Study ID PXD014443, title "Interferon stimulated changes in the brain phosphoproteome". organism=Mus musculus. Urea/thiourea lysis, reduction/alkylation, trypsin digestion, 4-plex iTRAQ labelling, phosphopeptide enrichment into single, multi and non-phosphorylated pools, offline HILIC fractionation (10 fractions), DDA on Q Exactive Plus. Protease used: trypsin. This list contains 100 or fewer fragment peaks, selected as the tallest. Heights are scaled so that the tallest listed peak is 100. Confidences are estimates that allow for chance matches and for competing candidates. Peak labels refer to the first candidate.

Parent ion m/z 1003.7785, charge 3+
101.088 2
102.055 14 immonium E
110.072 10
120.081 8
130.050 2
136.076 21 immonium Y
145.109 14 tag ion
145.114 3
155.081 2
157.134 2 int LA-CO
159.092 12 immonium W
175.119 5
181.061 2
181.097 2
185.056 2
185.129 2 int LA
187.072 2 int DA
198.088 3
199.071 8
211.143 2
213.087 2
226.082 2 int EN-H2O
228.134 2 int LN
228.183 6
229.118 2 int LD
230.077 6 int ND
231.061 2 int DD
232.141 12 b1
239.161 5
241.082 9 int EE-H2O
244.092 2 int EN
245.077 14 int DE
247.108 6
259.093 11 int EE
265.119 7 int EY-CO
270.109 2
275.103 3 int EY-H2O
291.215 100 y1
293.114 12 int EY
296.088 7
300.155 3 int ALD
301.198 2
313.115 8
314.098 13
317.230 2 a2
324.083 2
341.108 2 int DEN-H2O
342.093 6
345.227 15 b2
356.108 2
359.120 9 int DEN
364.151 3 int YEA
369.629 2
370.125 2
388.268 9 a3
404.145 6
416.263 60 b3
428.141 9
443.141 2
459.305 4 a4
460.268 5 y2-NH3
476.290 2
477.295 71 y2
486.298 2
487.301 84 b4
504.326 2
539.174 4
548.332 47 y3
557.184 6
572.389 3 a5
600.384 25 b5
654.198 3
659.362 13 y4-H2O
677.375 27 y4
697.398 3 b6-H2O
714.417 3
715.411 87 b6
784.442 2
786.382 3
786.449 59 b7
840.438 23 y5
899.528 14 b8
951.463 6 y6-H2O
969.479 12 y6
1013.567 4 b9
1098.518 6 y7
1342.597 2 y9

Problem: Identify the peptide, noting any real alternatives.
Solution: (itraq4)-SLAALDALNT(ph)DDENDEEEYEAWK(itraq4) (very strong)

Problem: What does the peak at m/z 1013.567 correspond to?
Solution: That's b9 at m/z 1013.567, in other words the first 9 residues (SLAALDALN), charge 1+.